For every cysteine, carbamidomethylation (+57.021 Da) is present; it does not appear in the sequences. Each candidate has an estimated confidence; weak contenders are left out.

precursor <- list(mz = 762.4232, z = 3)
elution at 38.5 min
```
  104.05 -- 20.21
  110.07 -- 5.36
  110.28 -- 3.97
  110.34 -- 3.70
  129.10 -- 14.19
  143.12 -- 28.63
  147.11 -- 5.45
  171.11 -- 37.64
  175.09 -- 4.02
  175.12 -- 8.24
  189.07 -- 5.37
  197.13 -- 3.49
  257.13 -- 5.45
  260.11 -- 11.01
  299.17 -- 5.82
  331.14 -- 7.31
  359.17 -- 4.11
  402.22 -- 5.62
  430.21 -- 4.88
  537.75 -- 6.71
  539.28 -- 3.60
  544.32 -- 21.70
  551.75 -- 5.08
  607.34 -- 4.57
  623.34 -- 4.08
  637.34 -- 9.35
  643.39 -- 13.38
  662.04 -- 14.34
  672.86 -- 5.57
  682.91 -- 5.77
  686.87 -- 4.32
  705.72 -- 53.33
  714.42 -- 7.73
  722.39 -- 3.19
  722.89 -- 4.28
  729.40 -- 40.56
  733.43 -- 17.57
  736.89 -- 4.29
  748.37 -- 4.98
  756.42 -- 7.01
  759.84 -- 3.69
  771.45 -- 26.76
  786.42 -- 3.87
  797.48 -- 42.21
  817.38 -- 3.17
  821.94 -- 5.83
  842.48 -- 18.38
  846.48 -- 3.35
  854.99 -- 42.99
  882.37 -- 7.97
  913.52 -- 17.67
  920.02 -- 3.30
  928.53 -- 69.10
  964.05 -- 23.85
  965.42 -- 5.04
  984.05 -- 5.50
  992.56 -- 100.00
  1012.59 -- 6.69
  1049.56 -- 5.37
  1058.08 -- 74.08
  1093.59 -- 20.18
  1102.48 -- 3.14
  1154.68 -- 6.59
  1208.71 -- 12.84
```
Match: VAMGAFDKTRPVVAAGAVGLAQR
Confidence: 0.99
Modifications: none
Precursor error: +0.2 ppm
From protein: Medium-chain specific acyl-CoA dehydrogenase, mitochondrial (ACADM, P11310)
Measured neutral mass: 2284.248 Da
Order not shown by the fragments: P11-V12, G19-Q22
Peak assignments: 104.05 [immonium M] | 143.12 [a2] | 171.11 [b2] | 175.12 [y1] | 189.07 [internal MG] | 197.13 [internal PV] | 260.11 [internal AMG] | 299.17 [internal VAAG] | 331.14 [internal AMGA] | 359.17 [b4] | 402.22 [a5] | 430.21 [b5] | 539.28 [b10++] | 544.32 [y5] | 637.34 [b12++] | 643.39 [y6] | 662.04 [y20+++] | 682.91 [y14++] | 686.87 [b13++] | 705.72 [y21+++] | 714.42 [y7] | 722.39 [b14++] | 722.89 [b14++ M+1] | 729.40 [y22+++] | 733.43 [y15++] | 756.42 [precursor-H2O+++] | 771.45 [y8] | 786.42 [b16++] | 797.48 [y16++] | 821.94 [b17++] | 842.48 [y9] | 846.48 [y17-NH3++] | 854.99 [y17++] | 913.52 [y10] | 920.02 [y18-NH3++] | 928.53 [y18++] | 964.05 [y19++] | 984.05 [y20-NH3++] | 992.56 [y20++] | 1012.59 [y11] | 1049.56 [y21-NH3++] | 1058.08 [y21++] | 1093.59 [y22++] | 1208.71 [y13]

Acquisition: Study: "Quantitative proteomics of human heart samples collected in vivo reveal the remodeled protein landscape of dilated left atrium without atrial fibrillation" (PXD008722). The analysed material came from Homo sapiens. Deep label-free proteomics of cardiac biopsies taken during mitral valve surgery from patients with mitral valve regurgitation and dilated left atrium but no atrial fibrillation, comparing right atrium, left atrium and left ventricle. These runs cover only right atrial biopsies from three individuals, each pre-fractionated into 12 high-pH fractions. Recorded for this sample: material: right atrium biopsy; clinical group: mitral valve regurgitation; fraction: 6. The digest was prepared with trypsin. Run on Q Exactive, fragmented with HCD.